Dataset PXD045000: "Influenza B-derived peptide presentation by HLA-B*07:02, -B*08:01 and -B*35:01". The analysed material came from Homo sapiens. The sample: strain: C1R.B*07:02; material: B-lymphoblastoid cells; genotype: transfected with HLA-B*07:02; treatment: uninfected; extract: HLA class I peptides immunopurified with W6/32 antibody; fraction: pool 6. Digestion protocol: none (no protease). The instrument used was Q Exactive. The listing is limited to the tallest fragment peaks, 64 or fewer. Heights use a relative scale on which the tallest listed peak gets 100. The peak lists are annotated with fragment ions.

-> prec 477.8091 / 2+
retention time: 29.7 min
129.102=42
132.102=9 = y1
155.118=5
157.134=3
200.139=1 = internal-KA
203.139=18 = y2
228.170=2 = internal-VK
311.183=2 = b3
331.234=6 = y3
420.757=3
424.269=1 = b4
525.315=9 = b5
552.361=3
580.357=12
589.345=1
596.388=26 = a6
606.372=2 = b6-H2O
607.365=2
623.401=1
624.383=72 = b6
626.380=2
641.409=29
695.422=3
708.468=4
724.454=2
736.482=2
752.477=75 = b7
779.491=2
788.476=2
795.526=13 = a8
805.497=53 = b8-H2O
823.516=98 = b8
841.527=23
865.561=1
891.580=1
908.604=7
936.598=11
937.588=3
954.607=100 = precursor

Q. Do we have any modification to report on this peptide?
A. No, nothing to report.

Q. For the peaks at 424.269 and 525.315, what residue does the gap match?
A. The match is threonine (T): gap 101.046, residue mass 101.048.

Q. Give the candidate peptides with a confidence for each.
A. GPRLTVKAL
Assignment confidence: 0.99

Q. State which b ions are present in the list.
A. b3, b4, b5, b6, b7 and b8.

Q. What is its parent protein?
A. Ubiquitin carboxyl-terminal hydrolase 48 (USP48, Q86UV5), residues 545 to 553.

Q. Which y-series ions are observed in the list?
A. y1, y2 and y3.

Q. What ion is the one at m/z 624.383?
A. m/z 624.383 is labelled b6, which refers to the first 6 residues (GPRLTV), charge 1+.